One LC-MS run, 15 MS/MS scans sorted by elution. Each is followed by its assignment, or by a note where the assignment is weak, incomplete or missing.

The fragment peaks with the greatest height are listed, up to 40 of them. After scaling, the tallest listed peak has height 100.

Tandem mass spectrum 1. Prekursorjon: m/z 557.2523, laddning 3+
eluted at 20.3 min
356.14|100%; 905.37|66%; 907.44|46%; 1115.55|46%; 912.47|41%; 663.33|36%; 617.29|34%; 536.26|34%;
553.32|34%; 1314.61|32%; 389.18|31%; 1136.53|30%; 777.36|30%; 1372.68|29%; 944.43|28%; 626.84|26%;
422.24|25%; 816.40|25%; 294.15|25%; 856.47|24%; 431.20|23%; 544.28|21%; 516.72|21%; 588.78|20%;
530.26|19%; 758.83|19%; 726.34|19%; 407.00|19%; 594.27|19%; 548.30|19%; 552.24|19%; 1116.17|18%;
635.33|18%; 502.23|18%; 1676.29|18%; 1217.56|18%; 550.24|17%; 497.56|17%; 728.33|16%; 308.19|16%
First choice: M[Oxidation]HAPPINM[Dioxidation]ESVHMK, probability 25% / M[Oxidation]HAPPINMESVHM[Dioxidation]K, probability 5%
Localization is not certain.
Neutral mass: 1668.735 Da
What each peak is, assuming the first: b3 (356.14), b7^2+ (389.18), b5 (550.24), y9-17^2+ (552.24), a6 (635.33), b6 (663.33), b7 (777.36), y10 (1217.56), y11 (1314.61)

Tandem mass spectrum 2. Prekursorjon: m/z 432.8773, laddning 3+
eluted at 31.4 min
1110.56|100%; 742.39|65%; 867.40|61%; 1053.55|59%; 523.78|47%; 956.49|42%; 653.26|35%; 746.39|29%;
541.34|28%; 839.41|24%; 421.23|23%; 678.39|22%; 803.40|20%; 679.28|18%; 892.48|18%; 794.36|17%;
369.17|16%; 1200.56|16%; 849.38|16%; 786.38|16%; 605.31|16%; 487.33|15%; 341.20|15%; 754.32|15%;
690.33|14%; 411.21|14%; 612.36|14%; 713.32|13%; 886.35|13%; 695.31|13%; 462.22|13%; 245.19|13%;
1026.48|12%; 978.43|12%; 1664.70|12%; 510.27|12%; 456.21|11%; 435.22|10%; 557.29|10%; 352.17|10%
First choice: GEGPDVHM[Oxidation]TLPK, probability 35%
Neutral mass: 1295.610 Da
What each peak is: y7^2+ (421.23), y6-64 (678.39), y6 (742.39), y8-64 (892.48), y8 (956.49), y9 (1053.55), y10 (1110.56)

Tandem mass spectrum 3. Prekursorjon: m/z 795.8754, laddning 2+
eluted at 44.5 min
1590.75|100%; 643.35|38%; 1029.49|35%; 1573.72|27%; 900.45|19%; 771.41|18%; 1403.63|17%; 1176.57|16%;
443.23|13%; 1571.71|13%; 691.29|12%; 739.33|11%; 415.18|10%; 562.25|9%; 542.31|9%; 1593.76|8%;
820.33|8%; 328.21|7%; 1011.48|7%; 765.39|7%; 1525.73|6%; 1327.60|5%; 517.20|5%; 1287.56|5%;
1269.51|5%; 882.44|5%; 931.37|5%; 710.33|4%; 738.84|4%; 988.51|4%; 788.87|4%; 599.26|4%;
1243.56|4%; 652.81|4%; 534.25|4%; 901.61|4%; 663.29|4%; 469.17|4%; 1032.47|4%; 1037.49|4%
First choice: MLRLQ[Deamidated]QEGSENER, probability 65%
Neutral mass: 1589.736 Da
What each peak is: b5 (643.35), y6 (691.29), b6 (771.41), y7 (820.33), b7-18 (882.44), b7 (900.45), y8-17 (931.37)

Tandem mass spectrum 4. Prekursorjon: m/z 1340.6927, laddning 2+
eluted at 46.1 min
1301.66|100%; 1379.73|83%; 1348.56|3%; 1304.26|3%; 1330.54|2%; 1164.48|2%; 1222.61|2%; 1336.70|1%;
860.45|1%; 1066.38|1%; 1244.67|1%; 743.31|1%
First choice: no confident match
Neutral mass: 2679.371 Da

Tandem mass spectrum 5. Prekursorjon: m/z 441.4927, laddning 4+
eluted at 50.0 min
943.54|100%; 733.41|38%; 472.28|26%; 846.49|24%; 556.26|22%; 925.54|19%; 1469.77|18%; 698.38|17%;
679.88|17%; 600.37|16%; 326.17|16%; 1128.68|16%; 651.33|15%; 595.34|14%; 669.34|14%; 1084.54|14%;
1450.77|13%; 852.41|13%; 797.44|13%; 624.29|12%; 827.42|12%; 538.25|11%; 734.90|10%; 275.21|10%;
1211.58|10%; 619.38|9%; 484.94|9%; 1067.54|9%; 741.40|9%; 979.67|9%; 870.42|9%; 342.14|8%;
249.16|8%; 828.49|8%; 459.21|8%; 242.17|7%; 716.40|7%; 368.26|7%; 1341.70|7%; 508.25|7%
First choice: YLQETGKPLDETLKK, probability 90%
Calculated mass: 1761.9513 Da; Neutral mass: 1761.942 Da; Termini: one end was not made by the enzyme
What each peak is: a2 (249.16), y2 (275.21), internal PLD (326.17), internal LDET (459.21), y8^2+ (472.28), internal PLDET (556.26), y5-18 (600.37), internal PLDETL (669.34), y12^2+ (679.88), y6 (733.41), y13-18^2+ (734.90), y7-18 (828.49), y7 (846.49), y8-18 (925.54), y8 (943.54), y12-17 (1341.70), y13-17 (1469.77)

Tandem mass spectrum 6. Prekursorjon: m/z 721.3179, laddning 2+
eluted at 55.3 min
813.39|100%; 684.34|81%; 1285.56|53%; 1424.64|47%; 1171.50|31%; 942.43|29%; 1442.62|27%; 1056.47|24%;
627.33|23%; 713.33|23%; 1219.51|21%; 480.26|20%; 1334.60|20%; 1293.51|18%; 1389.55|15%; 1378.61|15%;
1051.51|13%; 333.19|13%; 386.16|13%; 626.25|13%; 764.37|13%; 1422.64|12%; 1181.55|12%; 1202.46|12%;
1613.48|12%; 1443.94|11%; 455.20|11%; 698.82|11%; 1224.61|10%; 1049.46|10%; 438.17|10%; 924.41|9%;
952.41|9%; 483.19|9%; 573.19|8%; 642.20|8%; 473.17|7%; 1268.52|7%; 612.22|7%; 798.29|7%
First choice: GVNDNEEGFFSAR, probability 99%
Calculated mass: 1440.6270 Da; Neutral mass: 1440.621 Da; Termini: one end was not made by the enzyme
What each peak is: y3 (333.19), b4 (386.16), y4 (480.26), b5-17 (483.19), b6-17 (612.22), y5 (627.33), y6 (684.34), b8-17 (798.29), y7 (813.39), y8-18 (924.41), y8 (942.43), y9 (1056.47), y10 (1171.50), y11-17 (1268.52), y11 (1285.56)

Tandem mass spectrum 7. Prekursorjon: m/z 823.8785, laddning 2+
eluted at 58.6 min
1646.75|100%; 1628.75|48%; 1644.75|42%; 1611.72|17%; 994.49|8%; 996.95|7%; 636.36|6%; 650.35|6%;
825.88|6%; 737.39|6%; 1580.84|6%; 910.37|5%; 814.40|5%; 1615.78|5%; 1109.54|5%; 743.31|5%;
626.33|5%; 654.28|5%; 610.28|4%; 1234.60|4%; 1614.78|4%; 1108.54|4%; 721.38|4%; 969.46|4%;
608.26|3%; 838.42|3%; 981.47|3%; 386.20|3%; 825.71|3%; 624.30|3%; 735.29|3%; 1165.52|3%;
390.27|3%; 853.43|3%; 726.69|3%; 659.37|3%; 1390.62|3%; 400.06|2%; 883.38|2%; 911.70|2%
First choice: EKQEEELSFLQDK and an aluminium ion in place of three protons (+23.958 Da), position not fixed by the fragments, probability 40%
Neutral mass: 1645.742 Da
What each peak is: b3 (386.20), y5 (650.35), y6 (737.39), b7 (910.37), y9 (1108.54), y9 M+1 (1109.54)

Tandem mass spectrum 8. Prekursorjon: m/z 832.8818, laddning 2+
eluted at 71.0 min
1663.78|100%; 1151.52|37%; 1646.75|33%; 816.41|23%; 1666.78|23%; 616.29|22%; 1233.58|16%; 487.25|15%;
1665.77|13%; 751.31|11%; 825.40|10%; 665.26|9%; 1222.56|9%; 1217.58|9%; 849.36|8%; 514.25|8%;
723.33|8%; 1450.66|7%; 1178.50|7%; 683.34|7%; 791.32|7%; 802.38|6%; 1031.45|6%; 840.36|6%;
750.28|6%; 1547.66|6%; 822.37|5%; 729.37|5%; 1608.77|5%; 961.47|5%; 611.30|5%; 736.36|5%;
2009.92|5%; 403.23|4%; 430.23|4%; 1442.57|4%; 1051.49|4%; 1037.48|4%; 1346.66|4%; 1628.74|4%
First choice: VDIDAPDVSIEGPDAK with an aluminium ion in place of three protons (+23.958 Da) (unlocalised), probability 90%
Neutral mass: 1663.749 Da
What each peak is: y4 (430.23), y5 (487.25), b5 (514.25), b6 (611.30), y6 (616.29), internal PD[Cation:Al]VSIE (665.26), y7 (729.37), b7 (750.28), y8 (816.41), b8 (849.36), b10-18 (1031.45), y11 (1151.52), b11 (1178.50), y12 (1222.56), y14 (1450.66), y15-18 (1547.66)

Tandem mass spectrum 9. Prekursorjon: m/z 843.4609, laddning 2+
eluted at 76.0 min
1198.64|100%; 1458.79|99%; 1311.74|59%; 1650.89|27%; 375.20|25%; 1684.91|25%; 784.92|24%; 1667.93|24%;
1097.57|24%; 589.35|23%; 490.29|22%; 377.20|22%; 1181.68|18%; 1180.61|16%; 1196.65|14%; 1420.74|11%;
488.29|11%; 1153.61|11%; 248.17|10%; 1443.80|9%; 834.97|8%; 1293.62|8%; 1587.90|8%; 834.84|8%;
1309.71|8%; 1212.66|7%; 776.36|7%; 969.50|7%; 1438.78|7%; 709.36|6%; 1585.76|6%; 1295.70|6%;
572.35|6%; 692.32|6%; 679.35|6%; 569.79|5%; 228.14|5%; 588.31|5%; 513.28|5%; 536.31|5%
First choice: VQFLE[Dehydrated]QQNKVLETK, probability 85%
Calculated mass: 1684.9148 Da; Neutral mass: 1684.907 Da
What each peak is: b3 (375.20), y3 (377.20), b4 (488.29), y4 (490.29), y5 (589.35), b6-18 (709.36), y13-18^2+ (784.92), b9 (1097.57), y10-18 (1180.61), b10 (1196.65), y10 (1198.64), b11 (1309.71), y11 (1311.74), b12-18 (1420.74), b12 (1438.78), y12 (1458.79)

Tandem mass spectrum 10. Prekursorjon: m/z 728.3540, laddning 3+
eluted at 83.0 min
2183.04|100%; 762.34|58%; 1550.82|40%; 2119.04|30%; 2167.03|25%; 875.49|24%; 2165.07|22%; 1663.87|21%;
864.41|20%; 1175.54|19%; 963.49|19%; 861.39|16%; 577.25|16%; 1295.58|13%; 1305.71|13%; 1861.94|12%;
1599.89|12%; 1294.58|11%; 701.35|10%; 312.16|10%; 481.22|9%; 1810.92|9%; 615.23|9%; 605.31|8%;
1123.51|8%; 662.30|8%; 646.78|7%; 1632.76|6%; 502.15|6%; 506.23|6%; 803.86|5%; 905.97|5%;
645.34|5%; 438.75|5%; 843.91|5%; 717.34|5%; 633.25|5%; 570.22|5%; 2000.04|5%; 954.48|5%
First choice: EGADM[Oxidation]LMVKPGM[Dioxidation]PYLDIVR, probability 35% / EGADM[Oxidation]LM[Dioxidation]VKPGMPYLDIVR, probability 5%
Localization is not certain.
Neutral mass: 2182.040 Da
What each peak is, assuming the first: b5-18 (502.15), b6-18 (615.23), b6 (633.25), y7 (875.49), y15^2+ (905.97), y16-18^2+ (954.48), y16^2+ (963.49), y13 (1550.82), y14 (1663.87), y15 (1810.92), parent (2183.04)

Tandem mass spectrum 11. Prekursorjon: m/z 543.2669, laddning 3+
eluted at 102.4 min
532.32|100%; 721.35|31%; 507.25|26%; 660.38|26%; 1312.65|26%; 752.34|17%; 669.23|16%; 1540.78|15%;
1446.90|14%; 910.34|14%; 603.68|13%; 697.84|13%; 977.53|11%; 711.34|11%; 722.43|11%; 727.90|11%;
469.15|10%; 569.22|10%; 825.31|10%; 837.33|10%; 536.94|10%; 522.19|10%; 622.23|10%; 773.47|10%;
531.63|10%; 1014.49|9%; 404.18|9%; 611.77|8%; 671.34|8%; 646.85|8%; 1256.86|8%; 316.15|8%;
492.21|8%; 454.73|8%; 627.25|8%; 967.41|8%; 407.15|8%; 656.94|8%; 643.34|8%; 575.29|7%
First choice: SVEEVASEIQPFLR, carrying an aluminium ion in place of three protons (+23.958 Da) at an undetermined site, probability 90%
Neutral mass: 1626.779 Da
What each peak is: b3 (316.15), y7-18^2+ (454.73), y8^2+ (507.25), y4 (532.32), y5 (660.38), y12^2+ (721.35), y6 (773.47), b8-18 (837.33), y11 (1312.65), y13 (1540.78)

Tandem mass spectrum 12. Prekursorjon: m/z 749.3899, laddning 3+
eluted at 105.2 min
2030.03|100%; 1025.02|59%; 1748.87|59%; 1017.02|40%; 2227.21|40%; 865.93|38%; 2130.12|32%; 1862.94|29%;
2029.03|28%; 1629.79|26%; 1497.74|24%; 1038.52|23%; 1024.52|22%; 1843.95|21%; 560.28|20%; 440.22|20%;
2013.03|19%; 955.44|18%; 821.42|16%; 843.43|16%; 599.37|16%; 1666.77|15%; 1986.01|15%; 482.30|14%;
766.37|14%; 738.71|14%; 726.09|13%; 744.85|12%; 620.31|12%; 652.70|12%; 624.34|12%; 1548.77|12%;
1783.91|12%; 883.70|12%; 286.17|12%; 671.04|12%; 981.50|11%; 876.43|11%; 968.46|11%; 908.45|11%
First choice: VVSVLTVVHQDW[Dioxidation]LNGKEYK, probability 25%
Neutral mass: 2245.148 Da
What each peak is: b3 (286.17), b6 (599.37), y5 (624.34), y12-17^2+ (766.37), y14-18^2+ (865.93), y17^2+ (1024.52), y12 (1548.77), y13-18 (1629.79), y14 (1748.87), y15-18 (1843.95), y17-18 (2030.03), y18-17 (2130.12)

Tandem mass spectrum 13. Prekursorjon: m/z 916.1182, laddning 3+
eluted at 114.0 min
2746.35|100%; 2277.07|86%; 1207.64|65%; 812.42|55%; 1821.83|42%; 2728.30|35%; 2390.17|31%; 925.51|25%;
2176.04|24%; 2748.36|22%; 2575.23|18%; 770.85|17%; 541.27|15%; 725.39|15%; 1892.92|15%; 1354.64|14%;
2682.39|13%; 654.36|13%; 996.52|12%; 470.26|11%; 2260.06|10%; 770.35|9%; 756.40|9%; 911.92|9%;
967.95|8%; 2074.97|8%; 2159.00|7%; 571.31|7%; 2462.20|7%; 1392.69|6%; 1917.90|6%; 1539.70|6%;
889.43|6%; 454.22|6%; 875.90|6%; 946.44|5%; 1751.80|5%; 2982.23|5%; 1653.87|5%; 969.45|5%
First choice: no confident match
Neutral mass: 2745.333 Da

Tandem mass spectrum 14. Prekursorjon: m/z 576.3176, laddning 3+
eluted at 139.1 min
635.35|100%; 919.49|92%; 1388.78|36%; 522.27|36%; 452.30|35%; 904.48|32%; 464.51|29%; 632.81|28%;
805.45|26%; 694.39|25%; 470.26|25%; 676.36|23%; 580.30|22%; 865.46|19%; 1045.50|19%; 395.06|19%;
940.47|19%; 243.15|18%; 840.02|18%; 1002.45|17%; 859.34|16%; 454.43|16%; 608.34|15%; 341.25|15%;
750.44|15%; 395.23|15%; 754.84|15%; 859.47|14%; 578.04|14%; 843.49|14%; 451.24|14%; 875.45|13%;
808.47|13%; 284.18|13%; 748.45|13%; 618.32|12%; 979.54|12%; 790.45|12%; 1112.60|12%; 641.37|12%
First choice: PQLLQN[Deamidated]INGIIEAFR, probability 25% / PQLLQNIN[Deamidated]GIIEAFR, probability 20% / PQ[Deamidated]LLQNINGIIEAFR, probability 15% / PQLLQNINGIIEAFR selected as M+1, probability 15%
Neutral mass: 1725.931 Da
What each peak is, assuming the first: y8-18^2+ (451.24), internal LLQN[Deamidated] (470.26), y4 (522.27), y5-17 (618.32), y5 (635.35), y6 (748.45), b7-18 (790.45), y7 (805.45), b7 (808.47), b8-18 (904.48), y8 (919.49), y12 (1388.78)

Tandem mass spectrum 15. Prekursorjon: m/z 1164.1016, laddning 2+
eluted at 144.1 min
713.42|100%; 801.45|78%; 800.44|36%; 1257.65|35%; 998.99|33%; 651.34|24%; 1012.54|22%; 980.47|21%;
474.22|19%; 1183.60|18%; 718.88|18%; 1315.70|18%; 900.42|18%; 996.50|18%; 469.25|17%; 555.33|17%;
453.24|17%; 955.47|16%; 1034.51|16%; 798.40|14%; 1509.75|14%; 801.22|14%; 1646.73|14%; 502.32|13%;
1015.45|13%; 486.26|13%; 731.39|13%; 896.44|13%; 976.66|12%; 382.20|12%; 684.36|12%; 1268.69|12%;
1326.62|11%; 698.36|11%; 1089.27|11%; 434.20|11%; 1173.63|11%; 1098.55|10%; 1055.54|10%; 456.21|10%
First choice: VTASDPLDTLGSEGALSPGGVASLL, probability 90%
Calculated mass: 2326.1904 Da; Neutral mass: 2326.189 Da; Termini: one end was not made by the enzyme
What each peak is: b5-18 (456.21), b5 (474.22), y5 (502.32), b7 (684.36), y8 (713.42), y9 (800.44), b9 (900.42), y14 (1257.65), b16-18 (1509.75)

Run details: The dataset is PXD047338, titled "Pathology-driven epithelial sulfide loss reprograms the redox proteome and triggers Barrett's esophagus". Sample origin: Homo sapiens. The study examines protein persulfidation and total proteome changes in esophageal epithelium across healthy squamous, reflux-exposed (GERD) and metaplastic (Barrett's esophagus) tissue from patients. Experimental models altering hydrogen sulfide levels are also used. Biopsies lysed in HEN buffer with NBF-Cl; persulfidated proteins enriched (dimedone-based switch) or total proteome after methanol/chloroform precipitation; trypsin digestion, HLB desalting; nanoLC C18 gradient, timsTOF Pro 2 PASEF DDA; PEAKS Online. Sample conditions: material: esophageal biopsy. The proteins underwent trypsin digestion. The mass spectrometer used for acquisition was timsTOF Pro 2.